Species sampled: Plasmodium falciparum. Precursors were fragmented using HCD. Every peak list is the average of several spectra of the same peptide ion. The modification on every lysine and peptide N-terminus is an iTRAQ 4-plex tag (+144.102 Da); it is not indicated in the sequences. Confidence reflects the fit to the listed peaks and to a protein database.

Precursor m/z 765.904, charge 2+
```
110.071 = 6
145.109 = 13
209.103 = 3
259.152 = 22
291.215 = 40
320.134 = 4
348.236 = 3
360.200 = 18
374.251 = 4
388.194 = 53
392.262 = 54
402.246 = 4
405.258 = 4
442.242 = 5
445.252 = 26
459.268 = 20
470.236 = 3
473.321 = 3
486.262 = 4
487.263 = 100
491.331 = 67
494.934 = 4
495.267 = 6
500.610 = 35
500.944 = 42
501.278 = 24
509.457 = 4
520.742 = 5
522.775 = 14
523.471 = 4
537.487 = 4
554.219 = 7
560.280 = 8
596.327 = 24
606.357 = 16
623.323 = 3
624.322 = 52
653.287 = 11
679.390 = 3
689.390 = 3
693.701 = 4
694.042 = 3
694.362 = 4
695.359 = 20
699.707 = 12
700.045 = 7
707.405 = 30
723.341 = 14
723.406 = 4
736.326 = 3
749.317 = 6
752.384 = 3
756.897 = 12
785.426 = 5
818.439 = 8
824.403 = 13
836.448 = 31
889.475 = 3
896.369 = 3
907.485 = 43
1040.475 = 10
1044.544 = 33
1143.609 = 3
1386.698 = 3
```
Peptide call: NEVHAETDVTK (high)
Modifications: only the fixed ones | Explained intensity: 73% | Bond coverage: 10 of 10
Identified fragments:
y1: 291.215
y2: 392.262
y3: 491.331
y4: 606.357
y5: 707.405
y6: 836.448
y7: 907.485
y8: 1044.544
y8 2+: 522.775
y9: 1143.609
b1: 259.152
b2: 388.194
b3: 487.263
b4: 624.322
b5: 695.359
b6: 824.403
b8: 1040.475
b8 2+: 520.742
y2-H2O: 374.251
y3-H2O: 473.321
y5-H2O: 689.390
y6-H2O: 818.439
y7-H2O: 889.475
b3-NH3: 470.236
a2: 360.200
a3: 459.268
a4: 596.327
precursor-H2O 2+: 756.897
internal-HA: 209.103
imm. H: 110.071
cleaved tag: 145.109